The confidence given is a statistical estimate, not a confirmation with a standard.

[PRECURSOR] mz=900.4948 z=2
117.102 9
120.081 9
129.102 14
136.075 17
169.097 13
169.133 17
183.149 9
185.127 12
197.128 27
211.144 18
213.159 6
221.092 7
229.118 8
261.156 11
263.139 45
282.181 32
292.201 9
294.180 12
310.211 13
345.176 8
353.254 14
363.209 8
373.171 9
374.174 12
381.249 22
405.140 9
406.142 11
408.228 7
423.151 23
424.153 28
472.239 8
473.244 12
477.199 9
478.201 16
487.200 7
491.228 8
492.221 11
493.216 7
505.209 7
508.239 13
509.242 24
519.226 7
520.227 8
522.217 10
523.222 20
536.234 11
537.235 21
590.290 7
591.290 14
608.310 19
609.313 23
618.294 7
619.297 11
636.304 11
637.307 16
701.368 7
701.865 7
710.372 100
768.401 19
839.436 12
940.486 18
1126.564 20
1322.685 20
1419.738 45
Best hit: VPLAPPVWTAPTFTHR(+10.01)
Chance of being right: 0.99
Runners-up: none close
PTMs: a heavy SILAC label on R16
Precursor error: -0.4 ppm
Matched intensity: 42%
Bond coverage: 9 of 15
From protein: TATA box-binding protein-associated factor RNA polymerase I subunit C (TAF1C, Q15572)
Observed mass: 1798.975 Da
Order taken from the database: V1-P2, P6-V7, P11-H15
Assigned peaks: y12^2+ (710.372) | y12 (1419.738) | PLA internal (282.181) | b2 (197.128) | b4 (381.249) | y11 (1322.685) | y9 (1126.564) | y6 (768.401) | y8 (940.486) | a2 (169.133) | a4 (353.254) | b3 (310.211) | y1 (185.127) | PPV internal (294.180) | y7 (839.436) | immonium F (120.081) | b3-H2O (292.201) | y12-NH3^2+ (701.865) | y12-H2O^2+ (701.368)

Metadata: The sample comes from Homo sapiens. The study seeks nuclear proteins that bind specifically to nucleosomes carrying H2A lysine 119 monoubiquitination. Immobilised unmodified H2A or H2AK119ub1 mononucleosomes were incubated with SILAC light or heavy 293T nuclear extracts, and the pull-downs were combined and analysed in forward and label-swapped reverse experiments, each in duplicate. The sample: strain: HEK293T; material: nuclear extract pull-down; extract: mononucleosome pull-down, in-gel digest; bait: H2AK119ub1 mononucleosome and unmodified H2A mononucleosome mixed. Digestion of the proteins employed trypsin. Recorded with HCD fragmentation (instrument: Q Exactive).